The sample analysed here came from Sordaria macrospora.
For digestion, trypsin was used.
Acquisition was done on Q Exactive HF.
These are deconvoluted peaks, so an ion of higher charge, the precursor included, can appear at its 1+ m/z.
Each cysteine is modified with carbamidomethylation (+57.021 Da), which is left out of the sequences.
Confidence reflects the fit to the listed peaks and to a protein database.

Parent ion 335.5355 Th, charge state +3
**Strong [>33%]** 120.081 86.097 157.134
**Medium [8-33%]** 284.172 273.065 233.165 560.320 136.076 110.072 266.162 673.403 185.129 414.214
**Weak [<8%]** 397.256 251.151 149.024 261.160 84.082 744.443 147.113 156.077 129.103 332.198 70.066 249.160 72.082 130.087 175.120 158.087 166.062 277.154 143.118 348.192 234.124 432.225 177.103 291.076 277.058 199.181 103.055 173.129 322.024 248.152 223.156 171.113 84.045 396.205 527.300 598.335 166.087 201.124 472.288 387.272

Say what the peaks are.
y1 at 147.11, y2 at 284.17, y3 at 397.26, y4 at 560.32, y5 at 673.40, y6 at 744.44, b2 at 261.16, b3 at 332.20, y1-H2O at 129.10, y1-NH3 at 130.09, y2-H2O at 266.16, a2 at 233.17, int LA-CO at 157.13, int LA at 185.13, int IH-CO at 223.16, int LY-CO at 249.16, int IH at 251.15, int LY at 277.15, int ALY at 348.19, int YIH at 414.21, int LYIH at 527.30, Imm-K-NH3 at 84.08, Imm-L/I at 86.10, Imm-H at 110.07, Imm-F at 120.08, Imm-Y at 136.08

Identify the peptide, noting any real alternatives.
* FLALYIHK - near certain, 99%